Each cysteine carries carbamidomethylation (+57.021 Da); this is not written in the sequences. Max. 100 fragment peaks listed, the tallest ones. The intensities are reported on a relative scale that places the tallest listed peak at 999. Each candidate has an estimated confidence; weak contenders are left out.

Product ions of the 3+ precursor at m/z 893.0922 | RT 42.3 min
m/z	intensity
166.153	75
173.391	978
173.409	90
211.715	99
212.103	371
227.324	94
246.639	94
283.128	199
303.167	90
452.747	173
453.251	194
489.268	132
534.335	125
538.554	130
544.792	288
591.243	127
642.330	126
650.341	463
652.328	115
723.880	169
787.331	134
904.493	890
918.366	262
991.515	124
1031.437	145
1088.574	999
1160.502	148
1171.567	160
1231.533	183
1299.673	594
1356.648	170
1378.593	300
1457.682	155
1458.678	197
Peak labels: 534.335 -> y4, 904.493 -> y8, 452.747 -> y8²⁺, 991.515 -> y9, 1088.574 -> y10, 544.792 -> y10²⁺, 1299.673 -> y12, 650.341 -> y12²⁺, 723.880 -> y13²⁺, 787.331 -> b7, 918.366 -> b8, 1031.437 -> b9, 1160.502 -> b10, 1231.533 -> b11, 1378.593 -> b12, 212.103 -> internal-PN, 453.251 -> y8²⁺ 13C
Sequences that fit:
#1 YEDPNPAMLEAFPNPSPGTDFVIR	90%
Chemical formula: C121H177N29O38S; Theoretical neutral mass: 2676.2530 Da; Mass error: +0.7 ppm; Bond coverage: 10 of 23; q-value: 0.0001; Precursor neutral mass: 2676.255 Da; Stretches of unproven order: Y1-A7, P13-N14, P17-D20, F21-R24

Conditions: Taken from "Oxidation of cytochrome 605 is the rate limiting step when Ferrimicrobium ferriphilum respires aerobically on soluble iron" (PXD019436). This one is from Ferrimicrobium acidiphilum DSM 19497. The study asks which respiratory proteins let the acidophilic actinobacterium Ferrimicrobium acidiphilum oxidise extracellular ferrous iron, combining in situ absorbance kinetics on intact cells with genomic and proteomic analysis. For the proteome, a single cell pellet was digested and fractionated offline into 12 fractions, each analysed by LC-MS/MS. Experimental condition: run type: fraction series; strain: DSM 19497; material: cells; fraction: basic reverse phase fraction 10. Proteolysis: trypsin. Spectra from Orbitrap Fusion, fragmentation method HCD.